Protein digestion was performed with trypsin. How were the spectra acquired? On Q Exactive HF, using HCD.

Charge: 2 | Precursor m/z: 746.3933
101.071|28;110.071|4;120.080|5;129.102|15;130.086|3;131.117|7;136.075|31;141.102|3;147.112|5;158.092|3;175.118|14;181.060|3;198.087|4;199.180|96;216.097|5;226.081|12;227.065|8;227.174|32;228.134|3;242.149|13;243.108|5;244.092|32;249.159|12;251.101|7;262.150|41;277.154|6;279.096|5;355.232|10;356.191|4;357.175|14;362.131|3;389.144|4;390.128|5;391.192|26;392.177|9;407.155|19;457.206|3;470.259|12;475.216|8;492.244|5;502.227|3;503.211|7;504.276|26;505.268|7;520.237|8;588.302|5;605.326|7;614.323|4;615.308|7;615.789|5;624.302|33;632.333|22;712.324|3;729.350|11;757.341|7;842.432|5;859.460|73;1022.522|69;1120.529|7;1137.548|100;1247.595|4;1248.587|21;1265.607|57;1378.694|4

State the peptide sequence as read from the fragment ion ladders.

Given a precursor m/z of 746.3933 and a charge of 2+, the neutral mass equals 1490.772 Da.

The y-ion series, read from the C-terminus, with a start of 19.018 (water plus a proton):
y1 175.118: +156.100 = R
y2 262.150: +87.032 = S
y3 391.192: +129.042 = E
y4 504.276: +113.084 = L/I
y5 632.333: +128.057 = Q
y7 859.460: +227.127 = a gap consistent with A + R, or L/I + N, or Q + V
y8 1022.522: +163.062 = Y
y9 1137.548: +115.026 = D
y10 1265.607: +128.059 = Q
y11 1378.694: +113.087 = L/I
Gap between the last y ion and the whole peptide (MH+): 113.09 = L/I

b fragments, read from the N-terminus, starting with one proton (1.007):
b2 227.174: +226.167 = a gap consistent with L/I + L/I
b3 355.232: +128.058 = Q
b4 470.259: +115.027 = D

These steps get as far as LLQDY<gap 227.127>QLESR, leaving the gaps open. L = Leu or Ile.

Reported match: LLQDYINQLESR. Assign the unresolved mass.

Gap 227.127 -> IN (227.127)
Whole peptide: calculated 1490.773 Da, measured 1490.772.

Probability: 99%
Peak assignments: 101.071 [imm(Q)], 136.075 [imm(Y)], 158.092 [y1-NH3], 175.118 [y1], 199.180 [a2], 216.097 [internal-QD-CO], 227.174 [b2], 228.134 [internal-IN], 242.149 [internal-LQ], 243.108 [internal-NQ], 244.092 [internal-QD], 249.159 [internal-YI-CO], 251.101 [internal-DY-CO], 262.150 [y2], 277.154 [internal-YI], 279.096 [internal-DY], 355.232 [b3], 356.191 [internal-INQ], 357.175 [internal-LQD], 391.192 [y3], 392.177 [internal-DYI], 407.155 [internal-QDY], 470.259 [b4], 504.276 [y4], 520.237 [internal-LQDY], 614.323 [y5-H2O], 615.308 [b5-H2O], 624.302 [y10-H2O^2], 632.333 [y5], 729.350 [y6-NH3], 842.432 [b7-H2O], 859.460 [y7], 1022.522 [y8], 1120.529 [y9-NH3], 1137.548 [y9], 1247.595 [y10-H2O], 1248.587 [y10-NH3], 1265.607 [y10], 1378.694 [y11]